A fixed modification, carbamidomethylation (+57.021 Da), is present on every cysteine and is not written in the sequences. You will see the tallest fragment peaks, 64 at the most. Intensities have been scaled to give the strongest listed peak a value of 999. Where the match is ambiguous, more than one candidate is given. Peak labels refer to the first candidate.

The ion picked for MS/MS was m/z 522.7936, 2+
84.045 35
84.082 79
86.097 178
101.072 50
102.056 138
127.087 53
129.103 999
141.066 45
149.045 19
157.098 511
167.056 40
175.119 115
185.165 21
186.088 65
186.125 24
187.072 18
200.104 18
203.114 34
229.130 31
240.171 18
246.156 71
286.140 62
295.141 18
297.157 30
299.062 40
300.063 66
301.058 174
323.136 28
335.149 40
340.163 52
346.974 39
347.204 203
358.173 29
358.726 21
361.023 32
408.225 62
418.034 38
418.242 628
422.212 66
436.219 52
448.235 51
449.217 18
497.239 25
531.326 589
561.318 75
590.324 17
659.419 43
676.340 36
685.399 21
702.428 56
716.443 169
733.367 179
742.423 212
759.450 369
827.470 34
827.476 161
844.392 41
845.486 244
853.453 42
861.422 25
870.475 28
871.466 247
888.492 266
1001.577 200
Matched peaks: 175.119 [y1], 246.156 [y2], 347.204 [y3], 418.242 [y4], 531.326 [y5], 702.428 [y6], 759.450 [y7], 888.492 [y8], 157.098 [b2], 286.140 [b3], 870.475 [b9], 229.130 [y2-17], 685.399 [y6-17], 742.423 [y7-17], 871.466 [y8-17], 497.239 [b5-17], 129.103 [a2], 187.072 [internal EG], 340.163 [internal EGK[Carbamyl]-18], 358.173 [internal EGK[Carbamyl]], 84.045 [Imm-E-18], 86.097 [Imm-L/I], 102.056 [Imm-E]
Peptide matches:
1. GVEGK[Carbamyl]IATAR 0.90
Calculated monoisotopic mass: 1043.5724 Da
Mass error: +0.3 ppm
Explained intensity: 66%
Bond coverage: 8 of 9
Neutral mass: 1043.573 Da

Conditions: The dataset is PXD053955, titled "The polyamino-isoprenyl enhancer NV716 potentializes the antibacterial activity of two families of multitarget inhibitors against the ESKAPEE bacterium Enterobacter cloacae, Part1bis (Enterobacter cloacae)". The sample was taken from Enterobacter cloacae. Sample details: strain: ATCC 23355; material: cell lysate; extract: streptavidin enrichment of click-labelled proteins. Peptides were generated by digestion with trypsin. For these measurements the instrument was Q Exactive Plus. Where isotope peaks gave a fragment's charge, it was converted to its singly charged m/z.